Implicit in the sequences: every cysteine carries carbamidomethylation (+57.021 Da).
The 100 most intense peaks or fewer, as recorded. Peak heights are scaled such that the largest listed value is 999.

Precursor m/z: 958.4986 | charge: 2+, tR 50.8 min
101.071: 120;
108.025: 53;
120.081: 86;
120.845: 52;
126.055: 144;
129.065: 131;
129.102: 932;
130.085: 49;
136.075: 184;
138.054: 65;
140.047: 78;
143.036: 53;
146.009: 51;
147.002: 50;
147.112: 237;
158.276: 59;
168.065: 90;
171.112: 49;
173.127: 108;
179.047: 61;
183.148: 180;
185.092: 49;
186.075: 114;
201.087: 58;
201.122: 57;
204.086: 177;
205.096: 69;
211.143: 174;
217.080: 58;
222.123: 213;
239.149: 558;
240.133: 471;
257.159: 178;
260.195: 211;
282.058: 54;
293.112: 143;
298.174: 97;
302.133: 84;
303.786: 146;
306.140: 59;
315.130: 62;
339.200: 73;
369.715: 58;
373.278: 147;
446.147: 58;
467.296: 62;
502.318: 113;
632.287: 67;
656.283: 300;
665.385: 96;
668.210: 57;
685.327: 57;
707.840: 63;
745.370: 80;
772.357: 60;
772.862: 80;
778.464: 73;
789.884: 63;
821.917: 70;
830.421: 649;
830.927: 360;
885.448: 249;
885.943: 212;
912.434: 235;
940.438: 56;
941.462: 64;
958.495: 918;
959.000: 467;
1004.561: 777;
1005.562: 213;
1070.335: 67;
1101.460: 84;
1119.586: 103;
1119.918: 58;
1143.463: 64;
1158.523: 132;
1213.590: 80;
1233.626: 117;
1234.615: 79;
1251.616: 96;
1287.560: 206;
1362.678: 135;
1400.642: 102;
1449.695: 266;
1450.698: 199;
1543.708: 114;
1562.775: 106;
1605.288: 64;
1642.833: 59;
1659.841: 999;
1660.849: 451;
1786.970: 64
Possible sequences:
#1 KQPLSENDPELYEILK (99%)
Chemical formula: C86H138N20O29 | Calculated mass: 1914.9939 Da | Precursor mass error: -5.8 ppm | Protein match: Serine hydroxymethyltransferase (LOC116294984, A0A6P8HQA2) | Protein positions: 16-31 | Specificity: one end was not made by the enzyme
Annotation:
1659.841  y14
129.102  y1-H2O
958.495  precursor(2+)
1004.561  y8
830.421  y14(2+)
239.149  b2-H2O
240.133  b2-NH3
959.000  precursor(2+) 13C
1660.849  y14 13C
830.927  y14(2+) 13C
656.283  internal PLSEND
1449.695  y12
885.448  b15(2+)
147.112  y1
912.434  b8
1005.562  y8 13C
885.943  b15(2+) 13C
260.195  y2
1450.698  y12 13C
136.075  immonium Y
183.148  internal PL-CO
257.159  b2
211.143  internal PL
373.278  y3
293.112  internal YE
1362.678  y11
101.071  immonium Q
1233.626  y10
1543.708  b13
502.318  y4
173.127  internal LS-CO
1562.775  y13
1119.586  y9
298.174  internal PLS
665.385  y5
1251.616  b11
772.862  b13(2+) 13C
745.370  internal PELYEI
339.200  internal QPL
778.464  y6
821.917  y14-NH3(2+)
632.287  internal PELYE
707.840  b12(2+)
467.296  b4
772.357  b13(2+)
1642.833  y14-NH3
217.080  internal SE
446.147  internal SEND
201.122  internal LS
130.085  y1-NH3

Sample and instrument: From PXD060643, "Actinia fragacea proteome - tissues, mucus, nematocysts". Derived from Actinia fragacea. Sample details: extract: SDT buffer protein extract, trypsin digest. Protein digestion was performed with trypsin. Instrument = Q Exactive HF; fragmentation = HCD.